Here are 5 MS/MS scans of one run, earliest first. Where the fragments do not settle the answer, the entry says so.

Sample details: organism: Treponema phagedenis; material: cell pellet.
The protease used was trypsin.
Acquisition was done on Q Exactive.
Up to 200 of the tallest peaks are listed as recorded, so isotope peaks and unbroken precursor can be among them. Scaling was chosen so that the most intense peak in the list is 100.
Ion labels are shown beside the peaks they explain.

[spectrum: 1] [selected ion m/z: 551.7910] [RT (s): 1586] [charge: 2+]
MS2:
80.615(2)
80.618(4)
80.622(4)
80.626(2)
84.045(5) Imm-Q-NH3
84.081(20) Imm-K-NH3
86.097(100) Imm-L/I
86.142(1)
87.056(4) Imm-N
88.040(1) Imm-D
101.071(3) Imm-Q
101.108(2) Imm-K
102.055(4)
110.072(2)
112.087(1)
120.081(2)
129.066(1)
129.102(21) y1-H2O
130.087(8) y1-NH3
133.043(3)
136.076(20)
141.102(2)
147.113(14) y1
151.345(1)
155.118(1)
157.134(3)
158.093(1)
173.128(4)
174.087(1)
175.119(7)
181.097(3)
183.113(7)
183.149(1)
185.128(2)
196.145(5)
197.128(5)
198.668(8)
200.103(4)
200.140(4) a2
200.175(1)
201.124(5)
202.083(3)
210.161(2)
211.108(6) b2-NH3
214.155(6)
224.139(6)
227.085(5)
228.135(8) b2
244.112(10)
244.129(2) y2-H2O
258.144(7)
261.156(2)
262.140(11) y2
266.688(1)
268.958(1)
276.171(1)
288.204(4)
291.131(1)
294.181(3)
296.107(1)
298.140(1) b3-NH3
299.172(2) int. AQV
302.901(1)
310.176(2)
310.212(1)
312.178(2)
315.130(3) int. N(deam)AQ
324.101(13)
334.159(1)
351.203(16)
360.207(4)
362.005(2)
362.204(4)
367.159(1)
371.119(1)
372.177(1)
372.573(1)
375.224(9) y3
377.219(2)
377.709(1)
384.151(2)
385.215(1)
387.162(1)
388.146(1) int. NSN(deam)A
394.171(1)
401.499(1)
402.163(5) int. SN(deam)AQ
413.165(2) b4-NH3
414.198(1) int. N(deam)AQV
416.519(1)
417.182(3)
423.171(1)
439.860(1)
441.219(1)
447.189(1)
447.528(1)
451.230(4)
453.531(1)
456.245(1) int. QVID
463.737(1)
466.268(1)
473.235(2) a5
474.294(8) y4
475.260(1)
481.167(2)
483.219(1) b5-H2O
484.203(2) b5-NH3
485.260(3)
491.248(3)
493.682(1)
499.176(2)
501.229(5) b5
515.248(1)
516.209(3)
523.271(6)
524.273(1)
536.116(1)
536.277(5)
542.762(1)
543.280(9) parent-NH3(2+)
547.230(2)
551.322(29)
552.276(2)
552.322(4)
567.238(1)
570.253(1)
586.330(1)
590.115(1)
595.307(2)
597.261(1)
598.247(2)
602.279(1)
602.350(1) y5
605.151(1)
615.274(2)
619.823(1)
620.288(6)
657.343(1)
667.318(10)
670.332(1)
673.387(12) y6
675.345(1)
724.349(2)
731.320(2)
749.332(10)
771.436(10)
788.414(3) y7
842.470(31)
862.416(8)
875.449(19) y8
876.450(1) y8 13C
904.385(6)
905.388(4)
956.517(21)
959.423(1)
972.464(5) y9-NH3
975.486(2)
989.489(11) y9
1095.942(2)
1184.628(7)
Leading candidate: INSN(deam)AQVIDK (98%)
Bond coverage: 9 of 9; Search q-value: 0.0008; Observed mass: 1101.567 Da; Order not shown by the fragments: none

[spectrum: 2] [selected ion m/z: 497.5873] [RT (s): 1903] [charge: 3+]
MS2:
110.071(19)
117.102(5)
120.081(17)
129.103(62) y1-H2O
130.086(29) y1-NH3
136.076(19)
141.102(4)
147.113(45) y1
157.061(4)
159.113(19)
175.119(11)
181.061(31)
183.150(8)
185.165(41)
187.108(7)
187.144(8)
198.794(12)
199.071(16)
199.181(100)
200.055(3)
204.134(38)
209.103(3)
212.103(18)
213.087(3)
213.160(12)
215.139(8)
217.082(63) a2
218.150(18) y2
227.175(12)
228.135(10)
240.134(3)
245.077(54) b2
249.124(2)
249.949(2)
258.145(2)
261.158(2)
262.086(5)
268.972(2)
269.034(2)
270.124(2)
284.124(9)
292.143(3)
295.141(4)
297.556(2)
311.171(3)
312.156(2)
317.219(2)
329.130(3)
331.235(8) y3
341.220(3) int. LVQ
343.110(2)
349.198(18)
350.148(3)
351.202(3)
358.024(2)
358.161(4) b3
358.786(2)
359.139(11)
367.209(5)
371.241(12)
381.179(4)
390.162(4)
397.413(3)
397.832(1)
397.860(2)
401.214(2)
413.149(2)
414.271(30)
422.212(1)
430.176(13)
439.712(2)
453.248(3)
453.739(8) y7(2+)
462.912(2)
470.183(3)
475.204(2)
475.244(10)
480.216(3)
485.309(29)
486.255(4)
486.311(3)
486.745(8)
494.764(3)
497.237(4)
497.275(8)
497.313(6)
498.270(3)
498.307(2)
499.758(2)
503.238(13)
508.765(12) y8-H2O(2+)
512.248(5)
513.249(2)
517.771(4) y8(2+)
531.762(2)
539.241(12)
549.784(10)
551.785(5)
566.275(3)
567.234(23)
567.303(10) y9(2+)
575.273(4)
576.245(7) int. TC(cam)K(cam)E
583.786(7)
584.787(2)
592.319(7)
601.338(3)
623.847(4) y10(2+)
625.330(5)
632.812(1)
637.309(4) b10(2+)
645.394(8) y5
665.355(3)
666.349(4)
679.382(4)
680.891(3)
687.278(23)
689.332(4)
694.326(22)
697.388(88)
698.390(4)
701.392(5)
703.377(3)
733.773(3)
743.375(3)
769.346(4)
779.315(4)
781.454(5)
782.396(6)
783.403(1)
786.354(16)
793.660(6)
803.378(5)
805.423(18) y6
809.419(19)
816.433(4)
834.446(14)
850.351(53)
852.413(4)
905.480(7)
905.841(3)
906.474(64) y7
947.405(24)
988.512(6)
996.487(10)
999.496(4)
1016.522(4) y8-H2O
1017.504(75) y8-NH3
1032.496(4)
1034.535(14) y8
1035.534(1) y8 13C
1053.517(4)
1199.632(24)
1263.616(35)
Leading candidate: DELVQTC(cam)K(cam)EIAK (75%)
Observed mass: 1489.740 Da

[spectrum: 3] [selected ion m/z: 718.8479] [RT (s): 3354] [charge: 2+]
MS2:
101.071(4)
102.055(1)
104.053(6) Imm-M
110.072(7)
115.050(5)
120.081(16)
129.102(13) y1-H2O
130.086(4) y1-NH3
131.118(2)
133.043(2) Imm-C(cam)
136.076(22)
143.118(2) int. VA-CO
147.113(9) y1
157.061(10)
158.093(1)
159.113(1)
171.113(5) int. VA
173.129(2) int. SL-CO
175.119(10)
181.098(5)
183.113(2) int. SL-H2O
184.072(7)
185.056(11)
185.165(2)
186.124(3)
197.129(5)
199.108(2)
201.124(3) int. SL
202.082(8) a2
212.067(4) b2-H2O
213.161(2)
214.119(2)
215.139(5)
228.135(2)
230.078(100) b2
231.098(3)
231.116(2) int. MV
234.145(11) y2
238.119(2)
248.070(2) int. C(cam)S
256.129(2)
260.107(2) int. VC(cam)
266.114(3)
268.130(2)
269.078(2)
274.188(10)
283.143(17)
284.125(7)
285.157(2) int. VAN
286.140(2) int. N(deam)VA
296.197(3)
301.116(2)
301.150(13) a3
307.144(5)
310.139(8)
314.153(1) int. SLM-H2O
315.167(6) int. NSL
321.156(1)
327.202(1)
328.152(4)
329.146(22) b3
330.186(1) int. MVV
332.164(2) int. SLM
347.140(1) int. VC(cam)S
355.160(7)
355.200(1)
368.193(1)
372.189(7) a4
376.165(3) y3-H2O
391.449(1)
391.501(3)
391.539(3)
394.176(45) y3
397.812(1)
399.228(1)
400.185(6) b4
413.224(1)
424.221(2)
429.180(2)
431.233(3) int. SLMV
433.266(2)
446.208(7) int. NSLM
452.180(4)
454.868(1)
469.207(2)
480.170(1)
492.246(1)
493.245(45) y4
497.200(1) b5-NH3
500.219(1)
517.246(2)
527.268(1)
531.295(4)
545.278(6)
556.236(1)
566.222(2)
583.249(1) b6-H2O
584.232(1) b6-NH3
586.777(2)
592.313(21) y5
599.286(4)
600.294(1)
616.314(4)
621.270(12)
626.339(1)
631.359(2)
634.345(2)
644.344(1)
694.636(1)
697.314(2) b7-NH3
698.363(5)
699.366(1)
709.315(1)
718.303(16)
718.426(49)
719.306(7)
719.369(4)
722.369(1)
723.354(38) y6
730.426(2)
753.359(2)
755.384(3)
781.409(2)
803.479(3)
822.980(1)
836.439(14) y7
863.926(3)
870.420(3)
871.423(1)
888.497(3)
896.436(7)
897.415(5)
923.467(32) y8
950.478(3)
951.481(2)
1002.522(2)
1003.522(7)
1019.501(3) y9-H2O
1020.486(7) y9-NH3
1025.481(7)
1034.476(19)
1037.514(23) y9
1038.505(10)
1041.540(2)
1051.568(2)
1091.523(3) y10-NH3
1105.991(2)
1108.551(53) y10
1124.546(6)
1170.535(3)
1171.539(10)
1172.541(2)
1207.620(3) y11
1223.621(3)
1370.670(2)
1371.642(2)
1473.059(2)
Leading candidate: NN(deam)VANSLMVVC(cam)SK (75%) / N(deam)NVANSLMVVC(cam)SK (25%)
The peaks do not settle the modification site.
Source protein: Ornithine carbamoyltransferase (argI, A0A0B7GUI7); Observed mass: 1435.681 Da

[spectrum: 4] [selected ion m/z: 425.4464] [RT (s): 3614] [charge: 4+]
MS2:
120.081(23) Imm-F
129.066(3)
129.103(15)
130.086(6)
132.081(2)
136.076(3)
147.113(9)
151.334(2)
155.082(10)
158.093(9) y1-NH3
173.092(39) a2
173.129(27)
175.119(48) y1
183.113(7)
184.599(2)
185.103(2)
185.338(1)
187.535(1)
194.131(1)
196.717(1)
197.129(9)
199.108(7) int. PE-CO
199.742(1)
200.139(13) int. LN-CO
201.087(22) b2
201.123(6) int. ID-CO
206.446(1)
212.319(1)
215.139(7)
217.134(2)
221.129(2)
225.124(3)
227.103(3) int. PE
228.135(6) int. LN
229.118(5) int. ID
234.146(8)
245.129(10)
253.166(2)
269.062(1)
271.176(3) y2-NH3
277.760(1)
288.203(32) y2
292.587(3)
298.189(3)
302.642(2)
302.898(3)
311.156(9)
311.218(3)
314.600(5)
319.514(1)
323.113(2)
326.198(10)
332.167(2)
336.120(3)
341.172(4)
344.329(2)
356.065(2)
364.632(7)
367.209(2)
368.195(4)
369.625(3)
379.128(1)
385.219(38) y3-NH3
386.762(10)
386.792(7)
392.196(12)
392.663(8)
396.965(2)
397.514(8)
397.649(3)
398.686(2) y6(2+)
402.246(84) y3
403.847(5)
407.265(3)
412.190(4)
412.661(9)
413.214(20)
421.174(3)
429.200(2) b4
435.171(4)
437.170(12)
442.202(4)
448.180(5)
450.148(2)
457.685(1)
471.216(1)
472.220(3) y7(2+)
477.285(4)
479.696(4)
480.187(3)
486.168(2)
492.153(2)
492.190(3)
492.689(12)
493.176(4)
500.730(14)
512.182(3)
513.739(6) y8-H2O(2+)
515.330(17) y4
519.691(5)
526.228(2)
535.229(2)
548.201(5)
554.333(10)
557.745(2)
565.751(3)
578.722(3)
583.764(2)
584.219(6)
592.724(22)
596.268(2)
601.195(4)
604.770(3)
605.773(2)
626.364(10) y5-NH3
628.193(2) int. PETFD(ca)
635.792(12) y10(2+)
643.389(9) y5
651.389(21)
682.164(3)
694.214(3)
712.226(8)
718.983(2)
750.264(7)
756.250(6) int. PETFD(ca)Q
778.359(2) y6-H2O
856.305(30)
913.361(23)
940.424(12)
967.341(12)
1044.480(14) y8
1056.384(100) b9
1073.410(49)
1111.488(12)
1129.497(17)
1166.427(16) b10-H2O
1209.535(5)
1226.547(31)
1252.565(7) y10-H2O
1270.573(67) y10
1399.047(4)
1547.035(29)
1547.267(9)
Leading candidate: AEIDPETFDQLNIR, carrying a calcium ion in place of two protons (+37.947 Da) at an undetermined site (90%)
Observed mass: 1697.756 Da

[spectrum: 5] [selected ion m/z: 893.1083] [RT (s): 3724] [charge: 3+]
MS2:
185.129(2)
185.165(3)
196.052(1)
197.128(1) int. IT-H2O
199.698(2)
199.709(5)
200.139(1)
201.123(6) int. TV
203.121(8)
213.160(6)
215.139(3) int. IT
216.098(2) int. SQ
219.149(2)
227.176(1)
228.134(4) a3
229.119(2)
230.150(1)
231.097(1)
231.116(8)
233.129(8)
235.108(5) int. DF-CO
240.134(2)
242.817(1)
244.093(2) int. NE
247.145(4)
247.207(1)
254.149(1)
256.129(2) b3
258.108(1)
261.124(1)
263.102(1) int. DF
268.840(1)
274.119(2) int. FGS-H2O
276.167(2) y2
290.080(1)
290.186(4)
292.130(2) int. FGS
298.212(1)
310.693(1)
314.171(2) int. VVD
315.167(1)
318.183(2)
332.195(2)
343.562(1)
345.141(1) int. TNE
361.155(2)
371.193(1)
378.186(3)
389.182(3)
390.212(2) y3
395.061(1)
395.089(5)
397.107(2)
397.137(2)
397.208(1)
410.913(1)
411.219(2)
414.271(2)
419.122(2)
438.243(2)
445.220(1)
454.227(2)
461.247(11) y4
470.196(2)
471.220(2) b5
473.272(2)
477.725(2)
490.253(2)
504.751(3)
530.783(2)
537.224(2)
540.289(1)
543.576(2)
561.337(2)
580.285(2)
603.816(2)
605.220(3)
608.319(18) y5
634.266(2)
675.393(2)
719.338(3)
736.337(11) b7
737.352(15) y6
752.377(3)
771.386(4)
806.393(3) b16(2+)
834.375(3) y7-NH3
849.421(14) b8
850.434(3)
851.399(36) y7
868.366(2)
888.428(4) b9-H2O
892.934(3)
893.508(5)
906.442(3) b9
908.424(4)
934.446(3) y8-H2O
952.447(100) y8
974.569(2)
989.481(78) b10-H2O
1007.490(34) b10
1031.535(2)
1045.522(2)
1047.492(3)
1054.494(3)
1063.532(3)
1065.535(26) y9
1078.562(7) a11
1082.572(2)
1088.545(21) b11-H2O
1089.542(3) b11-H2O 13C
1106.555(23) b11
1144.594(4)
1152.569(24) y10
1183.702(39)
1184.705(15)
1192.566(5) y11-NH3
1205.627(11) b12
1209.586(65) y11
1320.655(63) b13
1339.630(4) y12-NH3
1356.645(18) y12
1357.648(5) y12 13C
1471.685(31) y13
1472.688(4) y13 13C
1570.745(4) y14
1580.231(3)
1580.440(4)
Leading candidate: PGTSQHQLGTVVDFGSITNEFANTR with an M+1 precursor (90%)
Bond coverage: 19 of 24; Observed mass: 2676.303 Da (M+1 peak); Order not shown by the fragments: P1-T3, S4-Q5, H6-Q7, T24-R25